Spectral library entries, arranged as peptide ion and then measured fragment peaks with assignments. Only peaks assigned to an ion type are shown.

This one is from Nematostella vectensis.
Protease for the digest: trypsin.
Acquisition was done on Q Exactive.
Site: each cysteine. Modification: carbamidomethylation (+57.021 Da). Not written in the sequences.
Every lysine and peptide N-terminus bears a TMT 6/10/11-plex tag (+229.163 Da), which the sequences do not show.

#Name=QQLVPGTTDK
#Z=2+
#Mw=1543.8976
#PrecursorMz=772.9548
m/z, Abund, assignment
230.17, 545, intact tag
242.15, 14, internal QL
330.23, 101, a1
341.22, 16, internal QLV
358.23, 262, b1
376.27, 560, y1
424.24, 20, y6++
472.20, 38, internal PGTTD
486.29, 404, b2
491.30, 58, y2
571.37, 140, a3
582.34, 19, b3-NH3
592.35, 45, y3
599.37, 661, b3
670.44, 105, a4
681.41, 28, b4-NH3
693.39, 26, y4
698.44, 667, b4
750.42, 64, y5
829.46, 49, y6-H2O
847.47, 999, y6
852.51, 17, b6
946.54, 136, y7
1059.62, 60, y8
1169.64, 65, b9
1187.68, 55, y9
//
Reliability: secure, 99%

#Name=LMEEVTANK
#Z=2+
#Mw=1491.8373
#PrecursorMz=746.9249
m/z, Abund, assignment
102.05, 34, Imm-E
230.17, 999, intact tag
315.26, 104, a1
343.25, 157, b1
376.27, 371, y1
474.29, 75, b2
490.32, 79, y2
561.35, 84, y3
603.33, 98, b3
662.40, 134, y4
704.38, 39, a4
732.38, 180, b4
761.47, 65, y5
803.45, 30, a5
831.45, 112, b5
890.51, 54, y6
932.49, 71, b6
1003.53, 54, b7
1019.55, 62, y7
1117.57, 86, b8
1150.59, 101, y8
//
Reliability: secure, 99%

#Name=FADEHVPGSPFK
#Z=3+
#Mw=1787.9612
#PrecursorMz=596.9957
m/z, Abund, assignment
102.05, 15, Imm-E
110.07, 999, Imm-H
120.08, 11, Imm-F
155.08, 152, internal PG
157.10, 19, internal SP-CO
167.08, 11, internal SP-H2O
185.09, 17, internal SP
217.13, 24, internal PF-CO
224.10, 19, internal PGS-H2O
230.17, 112, intact tag
242.11, 133, internal PGS
245.13, 10, internal PF
249.10, 42, internal EH-H2O
267.11, 86, internal EH
366.18, 15, internal EHV
376.27, 182, y1
377.24, 31, b1
448.27, 30, b2
523.34, 124, y2
563.30, 342, b3
620.39, 474, y3
664.35, 90, a4
689.42, 78, y4-H2O
692.34, 677, b4
707.43, 107, y4
746.44, 17, y5-H2O
764.45, 111, y5
801.41, 241, a5
811.39, 25, b5-H2O
829.40, 585, b5
843.49, 29, y6-H2O
861.50, 390, y6
900.47, 44, a6
928.47, 45, b6
//
Reliability: secure, 99%

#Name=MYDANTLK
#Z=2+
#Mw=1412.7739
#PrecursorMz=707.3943
m/z, Abund, assignment
136.08, 21, Imm-Y
230.17, 999, intact tag
279.10, 18, internal YD
287.13, 15, internal ANT
333.21, 232, a1
361.21, 368, b1
376.27, 463, y1
489.36, 161, y2
496.28, 54, a2
524.27, 140, b2
572.39, 16, y3-H2O
590.41, 141, y3
639.30, 635, b3
687.42, 27, y4-NH3
704.45, 110, y4
710.33, 111, b4
757.47, 18, y5-H2O
775.48, 381, y5
796.38, 35, a5
824.38, 178, b5
873.48, 19, y6-NH3
890.51, 122, y6
897.43, 52, a6
907.41, 54, b6-H2O
925.42, 168, b6
1010.52, 29, a7
1020.50, 35, b7-H2O
1038.51, 100, b7
1053.57, 178, y7
//
Reliability: secure, 99%

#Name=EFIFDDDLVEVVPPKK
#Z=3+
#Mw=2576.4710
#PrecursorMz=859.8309
m/z, Abund, assignment
102.05, 22, Imm-E
120.08, 46, Imm-F
185.16, 11, internal LV-CO
201.12, 32, internal DL-CO
213.16, 13, internal LV
229.12, 85, internal DL
230.17, 109, intact tag
231.06, 24, internal DD
263.10, 28, internal FD
328.19, 18, internal DLV
331.22, 15, a1
346.09, 53, internal DDD
359.21, 58, b1
376.27, 58, y1
378.13, 18, internal FDD
478.28, 11, a2
493.15, 64, internal FDDD
506.28, 73, b2
552.37, 21, internal PPK
591.37, 15, a3
619.36, 173, b3
733.53, 44, y2
766.43, 91, b4
830.58, 163, y3
881.46, 68, b5
909.63, 21, y4-H2O
927.64, 999, y4
996.48, 47, b6
1026.70, 104, y5
1111.51, 407, b7
1125.77, 24, y6
1196.60, 11, a8
1224.59, 220, b8
1254.81, 31, y7
1323.66, 66, b9
1353.88, 10, y8
1452.70, 68, b10
1551.77, 19, b11
1650.84, 11, b12
//
Reliability: secure, 99%